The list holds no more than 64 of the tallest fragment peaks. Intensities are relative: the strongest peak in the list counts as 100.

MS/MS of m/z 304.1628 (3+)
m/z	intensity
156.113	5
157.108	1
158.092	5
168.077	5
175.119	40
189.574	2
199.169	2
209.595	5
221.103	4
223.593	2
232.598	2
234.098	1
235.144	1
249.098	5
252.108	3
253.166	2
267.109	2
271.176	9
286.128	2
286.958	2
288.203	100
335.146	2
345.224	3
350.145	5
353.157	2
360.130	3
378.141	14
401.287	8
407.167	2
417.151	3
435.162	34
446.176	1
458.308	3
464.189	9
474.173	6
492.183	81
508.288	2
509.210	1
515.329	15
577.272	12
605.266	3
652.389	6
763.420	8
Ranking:
1. EEHGGLIR (99%)
PTMs: none
Molecular formula: C38H63N13O13
Calculated monoisotopic mass: 909.4668 Da
Precursor mass error: -0.3 ppm
Intensity explained: 80%
Backbone bonds with an ion: 6 of 7
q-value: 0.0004
Protein match: Splicing factor U2AF 65 kDa subunit (U2af2, P26369)
Protein positions: 71-78
Observed mass: 909.467 Da
Order not shown by the fragments: none
Annotation:
y1-H2O: 157.108
y1-NH3: 158.092
y1: 175.119
b3-H2O++: 189.574
internal-EH-H2O: 249.098
internal-HGG: 252.108
internal-EH: 267.109
y2-NH3: 271.176
y2: 288.203
b3-H2O: 378.141
y3: 401.287
b4-H2O: 435.162
y4: 458.308
b5-H2O: 492.183
y5: 515.329
b6-H2O: 605.266
y6: 652.389
y7-H2O: 763.420

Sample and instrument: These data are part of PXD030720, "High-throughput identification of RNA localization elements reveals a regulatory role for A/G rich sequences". The biological material was derived from Mus musculus. Experimental condition: material: RNA pull-down eluate from differentiated neuronal cell lysate; extract: desthiobiotinylated RNA affinity purification. Digestion was done with trypsin. The instrument was Q Exactive HF. Fragments with a clear isotope pattern were recalculated as singly charged ions.